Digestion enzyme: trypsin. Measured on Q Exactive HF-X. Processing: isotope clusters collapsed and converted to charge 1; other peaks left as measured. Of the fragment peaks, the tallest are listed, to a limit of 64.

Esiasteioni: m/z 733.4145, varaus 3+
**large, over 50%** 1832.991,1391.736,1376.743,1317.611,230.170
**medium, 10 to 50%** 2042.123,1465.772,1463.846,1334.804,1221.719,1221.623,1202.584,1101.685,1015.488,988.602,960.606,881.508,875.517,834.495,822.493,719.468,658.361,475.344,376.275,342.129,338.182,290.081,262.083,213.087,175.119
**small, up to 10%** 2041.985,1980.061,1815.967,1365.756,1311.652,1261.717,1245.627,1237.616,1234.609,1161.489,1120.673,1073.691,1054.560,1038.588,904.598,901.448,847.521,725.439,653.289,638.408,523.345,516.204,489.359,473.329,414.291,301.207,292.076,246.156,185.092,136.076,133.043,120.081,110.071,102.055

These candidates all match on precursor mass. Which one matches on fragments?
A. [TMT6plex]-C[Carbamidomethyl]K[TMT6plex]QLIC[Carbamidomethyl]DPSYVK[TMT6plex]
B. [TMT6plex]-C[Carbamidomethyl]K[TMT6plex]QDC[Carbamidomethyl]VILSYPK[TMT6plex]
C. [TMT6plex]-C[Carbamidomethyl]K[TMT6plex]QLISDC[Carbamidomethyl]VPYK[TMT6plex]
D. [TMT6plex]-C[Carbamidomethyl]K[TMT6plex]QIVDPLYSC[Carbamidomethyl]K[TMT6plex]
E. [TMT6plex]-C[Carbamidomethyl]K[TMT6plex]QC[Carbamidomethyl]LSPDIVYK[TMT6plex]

The answer is [TMT6plex]-C[Carbamidomethyl]K[TMT6plex]QLIC[Carbamidomethyl]DPSYVK[TMT6plex], option A. Matched b and y ions per candidate: 10 for A, 3 for B, 4 for C, 3 for D and 3 for E.

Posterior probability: 0.99
Assignments: b7 at 1376.743, cleaved tag at 230.170, y1 at 376.275, y5 at 822.493, b4 at 988.602, b3 at 875.517, a4 at 960.606, b5 at 1101.685, a2 at 719.468, y2 at 475.344, y4 at 725.439, immonium Y at 136.076, a5 at 1073.691, immonium C(cam) at 133.043, a3 at 847.521, y3 at 638.408, b6 at 1261.717